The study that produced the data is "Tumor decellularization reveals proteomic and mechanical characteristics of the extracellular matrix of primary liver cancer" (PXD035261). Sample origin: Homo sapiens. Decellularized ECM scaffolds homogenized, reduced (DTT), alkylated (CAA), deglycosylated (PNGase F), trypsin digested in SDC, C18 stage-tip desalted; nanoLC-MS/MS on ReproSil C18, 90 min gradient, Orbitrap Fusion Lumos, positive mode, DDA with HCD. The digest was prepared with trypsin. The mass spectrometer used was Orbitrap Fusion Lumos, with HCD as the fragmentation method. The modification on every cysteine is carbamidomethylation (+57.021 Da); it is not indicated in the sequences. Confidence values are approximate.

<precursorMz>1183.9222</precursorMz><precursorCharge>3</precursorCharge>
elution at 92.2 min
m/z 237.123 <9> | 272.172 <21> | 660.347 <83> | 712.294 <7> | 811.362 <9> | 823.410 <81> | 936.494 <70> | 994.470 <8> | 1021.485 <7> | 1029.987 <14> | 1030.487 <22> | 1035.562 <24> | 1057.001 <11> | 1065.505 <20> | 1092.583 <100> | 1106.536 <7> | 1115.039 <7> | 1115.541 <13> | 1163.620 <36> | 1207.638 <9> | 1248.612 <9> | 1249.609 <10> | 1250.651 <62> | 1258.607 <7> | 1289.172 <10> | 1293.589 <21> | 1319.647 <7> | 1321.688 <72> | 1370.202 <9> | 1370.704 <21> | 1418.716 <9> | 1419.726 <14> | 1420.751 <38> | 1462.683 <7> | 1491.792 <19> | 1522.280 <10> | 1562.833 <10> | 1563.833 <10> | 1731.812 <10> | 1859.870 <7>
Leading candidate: TYDQGFVYYRPAGGGVGAGAAAVASAGVIYPYQPR
Est. probability: 0.99
Not ruled out: none
PTMs: none | Calculated monoisotopic mass: 3548.7477 Da | Share of listed intensity explained: 91% | Bonds covered: 17 of 34 | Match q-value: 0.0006 | Source protein: Lysyl oxidase homolog 1 (LOXL1, Q08397) | Organism: Homo sapiens
Fragment assignments:
ion	m/z
a2	237.123
y2	272.172
y5	660.347
b6	712.294
b7	811.362
y6	823.410
y7	936.494
b20(2+)	994.470
b21(2+)	1029.987
b21(2+)+i	1030.487
y8	1035.562
b22-NH3(2+)	1057.001
b22(2+)	1065.505
y9	1092.583
b23-NH3(2+)	1106.536
b23(2+)	1115.039
b23(2+)+i	1115.541
y10	1163.620
y11	1250.651
b10	1293.589
y12	1321.688
y28(2+)	1370.202
y28(2+)+i	1370.704
y29(2+)	1419.726
y13	1420.751
y14	1491.792
y15	1562.833
y15+i	1563.833
b16	1731.812
b18	1859.870